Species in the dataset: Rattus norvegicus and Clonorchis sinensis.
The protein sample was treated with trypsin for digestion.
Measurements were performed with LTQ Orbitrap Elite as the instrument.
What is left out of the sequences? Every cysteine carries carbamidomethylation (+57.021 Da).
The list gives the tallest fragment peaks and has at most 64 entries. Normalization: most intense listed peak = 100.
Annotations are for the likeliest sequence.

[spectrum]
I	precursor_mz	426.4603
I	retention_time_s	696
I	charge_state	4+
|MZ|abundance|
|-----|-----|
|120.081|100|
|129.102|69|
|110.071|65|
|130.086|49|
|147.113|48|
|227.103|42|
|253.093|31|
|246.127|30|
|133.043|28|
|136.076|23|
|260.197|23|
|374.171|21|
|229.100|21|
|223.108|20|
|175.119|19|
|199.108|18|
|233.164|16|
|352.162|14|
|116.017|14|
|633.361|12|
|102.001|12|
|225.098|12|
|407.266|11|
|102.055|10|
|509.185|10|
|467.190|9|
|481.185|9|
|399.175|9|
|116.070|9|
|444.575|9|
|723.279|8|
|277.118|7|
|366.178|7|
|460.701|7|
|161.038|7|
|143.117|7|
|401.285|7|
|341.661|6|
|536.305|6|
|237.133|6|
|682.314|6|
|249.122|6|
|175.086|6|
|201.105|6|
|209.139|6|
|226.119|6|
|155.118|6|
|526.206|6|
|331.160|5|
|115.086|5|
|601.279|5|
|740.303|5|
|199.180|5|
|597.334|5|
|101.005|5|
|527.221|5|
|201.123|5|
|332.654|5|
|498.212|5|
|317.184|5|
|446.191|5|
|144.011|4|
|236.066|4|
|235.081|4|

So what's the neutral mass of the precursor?
The expression (m/z − 1.00728) × 4 evaluates to 1701.812 Da.

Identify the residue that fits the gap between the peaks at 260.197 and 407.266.
Here the gap is 147.069, a match for phenylalanine (F) with its residue mass of 147.068.

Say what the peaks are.
147.113 = y1 +K, 260.197 = y2 +L, 407.266 = y3 +F, 536.305 = y4 +E, 633.361 = y5 +P, 317.184 = y5^2, 526.206 = b4, 740.303 = b6 +VD, 129.102 = y1-H2O, 130.086 = y1-NH3, 527.221 = b9-NH3^2, 133.043 = a1, 246.127 = a2, 498.212 = a4, 199.108 = internal-PE-CO, 209.139 = internal-HV-CO, 225.098 = internal-DH-CO, 227.103 = internal-PE, 237.133 = internal-HV, 249.122 = internal-EF-CO, 253.093 = internal-DH, 277.118 = internal-EF, 331.160 = internal-DKS, 352.162 = internal-DHV, 366.178 = internal-LDH, 374.171 = internal-PEF, 446.191 = internal-DKSD, 467.190 = internal-DHVD, 102.055 = imm(E), 110.071 = imm(H), 120.081 = imm(F)

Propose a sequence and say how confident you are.
CLDHVDKSDPEFLK
Estimated probability: 99%
Could also be: none

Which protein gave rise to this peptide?
Prostaglandin-H2 D-isomerase (CLF_113114, H2KVT7, Clonorchis sinensis), residues 168 to 181 (other genes whose proteins hold it: 2).

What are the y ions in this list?
y1, y2, y3, y4 and y5.

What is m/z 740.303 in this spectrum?
Ion b6 is the peak at m/z 740.303: the first 6 residues (CLDHVD), charge 1+.